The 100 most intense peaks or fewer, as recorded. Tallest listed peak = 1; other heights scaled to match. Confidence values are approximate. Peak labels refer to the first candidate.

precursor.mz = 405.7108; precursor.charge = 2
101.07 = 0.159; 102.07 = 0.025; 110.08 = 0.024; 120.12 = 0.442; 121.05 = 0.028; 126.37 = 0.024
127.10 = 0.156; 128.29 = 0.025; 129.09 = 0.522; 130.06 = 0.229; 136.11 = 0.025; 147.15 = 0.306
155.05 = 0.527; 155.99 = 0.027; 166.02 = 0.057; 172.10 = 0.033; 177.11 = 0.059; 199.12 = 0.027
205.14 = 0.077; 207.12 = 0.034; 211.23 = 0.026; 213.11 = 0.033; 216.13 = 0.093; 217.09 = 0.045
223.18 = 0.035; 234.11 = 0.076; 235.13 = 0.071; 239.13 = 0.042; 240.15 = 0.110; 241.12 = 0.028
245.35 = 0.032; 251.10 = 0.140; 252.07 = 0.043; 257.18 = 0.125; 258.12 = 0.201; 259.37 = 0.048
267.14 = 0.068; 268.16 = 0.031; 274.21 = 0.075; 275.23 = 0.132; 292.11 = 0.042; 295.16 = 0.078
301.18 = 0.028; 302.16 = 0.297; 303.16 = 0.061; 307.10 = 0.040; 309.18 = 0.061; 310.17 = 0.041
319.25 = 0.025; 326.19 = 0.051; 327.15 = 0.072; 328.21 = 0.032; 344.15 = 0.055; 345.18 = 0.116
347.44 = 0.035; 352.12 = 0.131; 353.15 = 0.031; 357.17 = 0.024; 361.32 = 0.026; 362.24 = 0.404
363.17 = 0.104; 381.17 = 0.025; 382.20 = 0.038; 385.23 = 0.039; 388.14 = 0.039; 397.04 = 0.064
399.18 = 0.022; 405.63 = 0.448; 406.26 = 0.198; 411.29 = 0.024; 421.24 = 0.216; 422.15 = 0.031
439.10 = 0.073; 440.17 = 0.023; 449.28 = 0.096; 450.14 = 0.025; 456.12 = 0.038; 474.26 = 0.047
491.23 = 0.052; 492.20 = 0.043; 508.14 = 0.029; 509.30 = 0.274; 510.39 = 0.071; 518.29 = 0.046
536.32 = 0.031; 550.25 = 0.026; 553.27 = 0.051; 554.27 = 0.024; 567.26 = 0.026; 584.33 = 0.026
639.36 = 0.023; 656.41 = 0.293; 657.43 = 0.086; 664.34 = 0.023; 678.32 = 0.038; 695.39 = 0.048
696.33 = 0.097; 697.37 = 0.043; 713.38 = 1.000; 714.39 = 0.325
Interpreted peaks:
- y1 +K, 147.15
- y2 +Q, 275.23
- y3 +S, 362.24
- y4 +F, 509.30
- y5 +F, 656.41
- y6 +G, 713.38
- b2 +PG, 155.05
- b3 +F, 302.16
- b4 +F, 449.28
- b5 +S, 536.32
- b6 +Q, 664.34
- y1-18, 129.09
- y2-18, 257.18
- y2-17, 258.12
- y3-17, 345.18
- y5-17, 639.36
- y6-18, 695.39
- y6-17, 696.33
- b5-18, 518.29
- a2, 127.10
- a3, 274.21
- a4, 421.24
- immonium F, 120.12
- y3 13C, 363.17
- b4 13C, 450.14
- y4 13C, 510.39
- y5 13C, 657.43
- y6-17 13C, 697.37
- y6 13C, 714.39
Peptide call: PGFFSQK [almost certain]
Modified residues: none | Formula: C39H55N9O10 | Calculated monoisotopic mass: 809.4072 Da | Matched intensity: 60% | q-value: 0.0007 | Source protein: Extracellular solute-binding protein family 1 (Ccel_2112, B8I424) | Species: Ruminiclostridium cellulolyticum | Residues the ladder does not order: none

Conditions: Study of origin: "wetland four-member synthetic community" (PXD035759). Sample conditions: organism: Ruminiclostridium cellulolyticum + Desulfovibrio vulgaris + Methanospirillum hungatei + Methanosaeta concilii; strain: H10 + Hildenborough + JF-1 + GP6; material: cells (quad-culture cell pellet); medium: modified VM medium with 10 g/L cellulose. Digestion enzyme: trypsin. Instrument: LTQ Orbitrap Elite (fragmentation by HCD). Fragment m/z values are accurate only to about 0.5.